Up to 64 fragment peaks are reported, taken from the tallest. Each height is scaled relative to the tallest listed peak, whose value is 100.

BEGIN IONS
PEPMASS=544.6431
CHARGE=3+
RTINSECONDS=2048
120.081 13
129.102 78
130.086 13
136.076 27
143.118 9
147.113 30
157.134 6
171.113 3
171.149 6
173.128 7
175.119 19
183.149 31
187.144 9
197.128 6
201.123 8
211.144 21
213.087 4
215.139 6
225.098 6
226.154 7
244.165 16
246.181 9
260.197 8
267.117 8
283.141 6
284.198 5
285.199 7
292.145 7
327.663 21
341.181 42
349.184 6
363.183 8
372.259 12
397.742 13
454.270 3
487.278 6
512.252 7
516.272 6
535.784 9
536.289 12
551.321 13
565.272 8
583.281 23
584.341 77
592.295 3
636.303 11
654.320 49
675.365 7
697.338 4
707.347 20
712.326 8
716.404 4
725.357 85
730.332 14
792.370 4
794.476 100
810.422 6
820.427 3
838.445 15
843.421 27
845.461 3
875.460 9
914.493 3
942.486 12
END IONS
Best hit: HSVSTAAALPLPDKPK (99%)
Chemical formula: C73H122N20O22; Error: +2.0 ppm; Backbone bonds with an ion: 9 of 15; Protein match: Medium-chain acyl-CoA ligase ACSF2, mitochondrial (A0A7M7G6I5); Residues: 32-47; Protein's organism: Nasonia vitripennis; Neutral mass: 1630.907 Da; Order not shown by the fragments: H1-S2, V3-A6, P10-L11, P12-D13
Explained peaks:
y1-H2O	129.102
y1-NH3	130.086
y1	147.113
internal-LP-CO	183.149
internal-LP	211.144
internal-PD	213.087
b2	225.098
y2-H2O	226.154
y2	244.165
b6-H2O(2+)	283.141
b6(2+)	292.145
b7(2+)	327.663
internal-PDK	341.181
b8(2+)	363.183
y3	372.259
y7(2+)	397.742
internal-PLPDK	551.321
b6-H2O	565.272
b6	583.281
y5	584.341
b7	654.320
b8-H2O	707.347
b8	725.357
y7	794.476
b9-H2O	820.427
b9	838.445

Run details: Species sampled: Nasonia vitripennis. The proteins had been digested by trypsin. Instrument = Q Exactive HF.